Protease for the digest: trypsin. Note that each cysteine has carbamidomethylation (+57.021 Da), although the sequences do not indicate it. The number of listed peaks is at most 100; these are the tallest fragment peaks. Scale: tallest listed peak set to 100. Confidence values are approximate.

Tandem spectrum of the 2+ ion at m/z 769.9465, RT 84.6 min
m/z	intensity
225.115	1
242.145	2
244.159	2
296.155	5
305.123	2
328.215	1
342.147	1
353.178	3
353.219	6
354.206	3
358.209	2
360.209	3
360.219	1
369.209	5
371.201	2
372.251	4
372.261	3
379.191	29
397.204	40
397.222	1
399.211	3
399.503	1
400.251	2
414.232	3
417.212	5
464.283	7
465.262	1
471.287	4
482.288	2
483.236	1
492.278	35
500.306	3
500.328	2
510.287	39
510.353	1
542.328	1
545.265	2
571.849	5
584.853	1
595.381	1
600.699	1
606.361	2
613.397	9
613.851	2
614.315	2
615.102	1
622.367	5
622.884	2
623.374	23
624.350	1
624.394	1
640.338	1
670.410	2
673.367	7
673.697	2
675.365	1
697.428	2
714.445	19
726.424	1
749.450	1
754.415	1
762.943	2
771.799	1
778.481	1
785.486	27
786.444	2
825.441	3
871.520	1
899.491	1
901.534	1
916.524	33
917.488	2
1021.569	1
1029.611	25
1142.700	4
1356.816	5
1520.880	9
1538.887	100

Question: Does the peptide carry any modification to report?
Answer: Yes: cyclisation to pyroglutamate on the N-terminus.

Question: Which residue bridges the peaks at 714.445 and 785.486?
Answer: Measured gap 71.041 versus residue mass 71.037: a match to alanine (A).

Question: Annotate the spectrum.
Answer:
* 372.261 = y3
* 500.328 = y4
* 613.397 = y5
* 714.445 = y6
* 785.486 = y7
* 916.524 = y8
* 1029.611 = y9
* 1142.700 = y10
* 571.849 = y10++
* 622.367 = y11++
* 1356.816 = y12
* 296.155 = b3
* 397.204 = b4
* 510.287 = b5
* 623.374 = b6
* 754.415 = b7
* 825.441 = b8
* 697.428 = y6-NH3
* 899.491 = y8-NH3
* 613.851 = y11-NH3++
* 670.410 = y12-NH3++
* 379.191 = b4-H2O
* 492.278 = b5-H2O
* 606.361 = b6-NH3
* 1021.569 = b10-H2O
* 369.209 = a4
* 595.381 = a6
* 1538.887 = precursor
* 414.232 = int ATLQ
* 417.212 = int LMAT
* 471.287 = int TLQK

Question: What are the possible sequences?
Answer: (pyro)-QALTLLMATLQKPK
Conf.: 0.99

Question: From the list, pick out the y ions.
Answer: y3, y4, y5, y6, y7, y8, y9, y10, y11 and y12.

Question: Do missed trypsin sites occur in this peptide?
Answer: Zero missed sites.

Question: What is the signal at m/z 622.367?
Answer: m/z 622.367 is identified as y11++, representing the last 11 residues (TLLMATLQKPK), charge 2+.

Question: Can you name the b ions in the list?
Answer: b3, b4, b5, b6, b7 and b8.